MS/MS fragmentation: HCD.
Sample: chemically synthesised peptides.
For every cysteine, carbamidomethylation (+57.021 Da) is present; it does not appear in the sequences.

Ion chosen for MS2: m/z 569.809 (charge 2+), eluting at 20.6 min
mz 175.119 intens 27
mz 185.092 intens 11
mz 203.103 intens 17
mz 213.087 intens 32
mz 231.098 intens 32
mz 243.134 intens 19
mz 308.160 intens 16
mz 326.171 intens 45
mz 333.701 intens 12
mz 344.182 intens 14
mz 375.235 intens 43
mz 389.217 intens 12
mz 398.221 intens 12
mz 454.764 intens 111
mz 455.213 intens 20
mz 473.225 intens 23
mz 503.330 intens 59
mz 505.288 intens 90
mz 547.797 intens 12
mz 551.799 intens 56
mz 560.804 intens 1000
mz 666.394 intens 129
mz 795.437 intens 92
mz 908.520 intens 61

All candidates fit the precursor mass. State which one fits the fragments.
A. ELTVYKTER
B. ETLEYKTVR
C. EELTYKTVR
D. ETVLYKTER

ETLEYKTVR, listed as B. Ion types: b and y; matched: 6 for A, 13 for B, 7 for C and 5 for D.

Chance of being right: 99%
Marked peaks:
175.119,y1
203.103,a2
213.087,b2-H2O
231.098,b2
243.134,internal LE
326.171,b3-H2O
333.701,y5²⁺
344.182,b3
375.235,y3
389.217,y6-H2O²⁺
398.221,y6²⁺
454.764,y7²⁺
455.213,b4-H2O
473.225,b4
503.330,y4
505.288,y8²⁺
560.804,prec-H2O²⁺
666.394,y5
795.437,y6
908.520,y7